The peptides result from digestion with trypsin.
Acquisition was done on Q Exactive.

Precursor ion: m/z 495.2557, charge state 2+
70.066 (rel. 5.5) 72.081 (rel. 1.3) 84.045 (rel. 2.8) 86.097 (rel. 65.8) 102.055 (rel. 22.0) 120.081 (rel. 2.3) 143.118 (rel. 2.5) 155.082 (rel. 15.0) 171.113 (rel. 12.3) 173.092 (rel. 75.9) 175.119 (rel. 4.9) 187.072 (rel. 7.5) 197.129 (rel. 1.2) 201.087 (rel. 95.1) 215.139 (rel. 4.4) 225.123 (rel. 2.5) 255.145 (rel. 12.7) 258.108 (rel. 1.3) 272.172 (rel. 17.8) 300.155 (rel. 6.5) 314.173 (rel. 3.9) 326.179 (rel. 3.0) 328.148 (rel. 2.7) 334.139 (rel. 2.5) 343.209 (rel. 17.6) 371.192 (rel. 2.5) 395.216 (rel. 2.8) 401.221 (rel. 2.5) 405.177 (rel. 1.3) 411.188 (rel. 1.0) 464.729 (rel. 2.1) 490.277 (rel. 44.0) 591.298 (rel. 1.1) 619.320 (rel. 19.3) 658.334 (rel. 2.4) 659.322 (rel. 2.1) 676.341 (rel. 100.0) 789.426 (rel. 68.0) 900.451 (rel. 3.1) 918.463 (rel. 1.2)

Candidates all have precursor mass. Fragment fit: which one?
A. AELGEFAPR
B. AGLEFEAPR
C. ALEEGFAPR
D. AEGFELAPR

A
The b and y ion matches total 12 for A, 6 for B, 7 for C and 9 for D.

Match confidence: 99%
Assigned peaks:
y6: 676.34
b2: 201.09
a2: 173.09
y7: 789.43
L/I immonium: 86.10
y4: 490.28
E immonium: 102.06
y5: 619.32
y2: 272.17
y3: 343.21
y2-NH3: 255.15
internal LG: 171.11
internal GE: 187.07
internal ELG: 300.16
P immonium: 70.07
y1: 175.12
b3: 314.17
y8-H2O: 900.45
y3-NH3: 326.18
E-H2O immonium: 84.05
y7++: 395.22
b4: 371.19
internal LG-CO: 143.12
internal GEF: 334.14
y6-H2O: 658.33
F immonium: 120.08
internal GEFA: 405.18
y8: 918.46